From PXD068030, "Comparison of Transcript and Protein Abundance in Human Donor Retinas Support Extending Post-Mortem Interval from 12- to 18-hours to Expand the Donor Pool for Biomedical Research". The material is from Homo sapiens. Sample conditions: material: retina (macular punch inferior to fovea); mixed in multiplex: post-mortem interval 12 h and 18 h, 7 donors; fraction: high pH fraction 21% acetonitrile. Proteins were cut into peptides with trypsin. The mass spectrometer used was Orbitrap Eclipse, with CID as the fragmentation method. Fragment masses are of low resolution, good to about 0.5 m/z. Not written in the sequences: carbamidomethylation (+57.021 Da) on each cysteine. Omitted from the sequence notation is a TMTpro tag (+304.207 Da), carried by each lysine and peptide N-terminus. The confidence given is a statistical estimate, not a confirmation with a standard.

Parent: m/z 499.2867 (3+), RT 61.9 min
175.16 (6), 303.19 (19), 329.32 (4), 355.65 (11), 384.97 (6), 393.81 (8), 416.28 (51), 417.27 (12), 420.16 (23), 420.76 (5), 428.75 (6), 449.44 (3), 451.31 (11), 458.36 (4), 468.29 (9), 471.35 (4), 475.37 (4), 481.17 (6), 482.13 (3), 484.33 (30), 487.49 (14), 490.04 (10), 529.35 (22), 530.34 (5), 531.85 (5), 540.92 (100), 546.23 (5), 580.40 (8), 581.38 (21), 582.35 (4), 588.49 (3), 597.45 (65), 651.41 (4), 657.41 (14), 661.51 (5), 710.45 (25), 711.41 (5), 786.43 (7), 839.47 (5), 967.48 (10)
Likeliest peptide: YIEEQLLQR
Estimated confidence: 99%
Calculated mass: 1494.8367 Da; Bonds covered: 8 of 8; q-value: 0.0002; Organism: Homo sapiens; Observed mass: 1494.838 Da; Stretches of unproven order: none
Assignments:
175.16: y1
303.19: y2
329.32: y5(2+)
393.81: y6(2+)
416.28: y3
417.27: y3 isotope
420.16: b4(2+)
449.44: y7-H2O(2+)
458.36: y7(2+)
468.29: b1
475.37: b5-H2O(2+)
484.33: b5(2+)
529.35: y4
530.34: y4 isotope
531.85: b6-H2O(2+)
540.92: b6(2+)
581.38: b2
582.35: b2 isotope
588.49: b7-H2O(2+)
597.45: b7(2+)
657.41: y5
661.51: b8(2+)
710.45: b3
711.41: b3 isotope
786.43: y6
839.47: b4
967.48: b5